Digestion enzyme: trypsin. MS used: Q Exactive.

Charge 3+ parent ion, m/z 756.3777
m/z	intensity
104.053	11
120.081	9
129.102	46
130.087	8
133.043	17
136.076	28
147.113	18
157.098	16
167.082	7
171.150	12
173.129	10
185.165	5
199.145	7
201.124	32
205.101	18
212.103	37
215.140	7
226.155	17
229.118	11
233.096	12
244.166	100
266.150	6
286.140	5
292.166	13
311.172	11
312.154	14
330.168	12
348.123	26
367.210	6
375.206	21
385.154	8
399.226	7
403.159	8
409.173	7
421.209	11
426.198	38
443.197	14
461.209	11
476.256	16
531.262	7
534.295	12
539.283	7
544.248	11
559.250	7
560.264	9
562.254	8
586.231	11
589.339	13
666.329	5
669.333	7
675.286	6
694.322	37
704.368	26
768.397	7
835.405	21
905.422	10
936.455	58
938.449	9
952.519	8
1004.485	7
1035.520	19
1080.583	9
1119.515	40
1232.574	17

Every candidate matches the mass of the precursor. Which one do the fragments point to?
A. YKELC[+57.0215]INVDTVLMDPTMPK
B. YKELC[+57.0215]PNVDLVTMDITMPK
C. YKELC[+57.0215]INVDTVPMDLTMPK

Final answer: B, YKELC[+57.0215]PNVDLVTMDITMPK. Tally of matched b and y ions: 8 for A, 18 for B and 11 for C.

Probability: 0.99
Explained peaks: 104.053 imm(M), 129.102 y1-H2O, 130.087 y1-NH3, 133.043 imm(C(cam)), 136.076 imm(Y), 147.113 y1, 173.129 int VT-CO, 201.124 int VT, 205.101 int TM-CO, 212.103 int PN, 215.140 int IT, 226.155 y2-H2O, 229.118 int DL, 233.096 int TM, 244.166 y2, 292.166 b2, 311.172 int PNV, 312.154 int DIT-H2O, 330.168 int DIT, 348.123 int TMD, 375.206 y3, 421.209 b3, 426.198 int PNVD, 461.209 int TMDI, 476.256 y4, 531.262 int KELC[+57.0215], 534.295 b4, 539.283 int PNVDL, 560.264 b9^2+, 589.339 y5, 666.329 b11^2+, 694.322 b5, 704.368 y6, 835.405 y7, 905.422 b7, 936.455 y8, 938.449 b16-NH3^2+, 1004.485 b8, 1035.520 y9, 1119.515 b9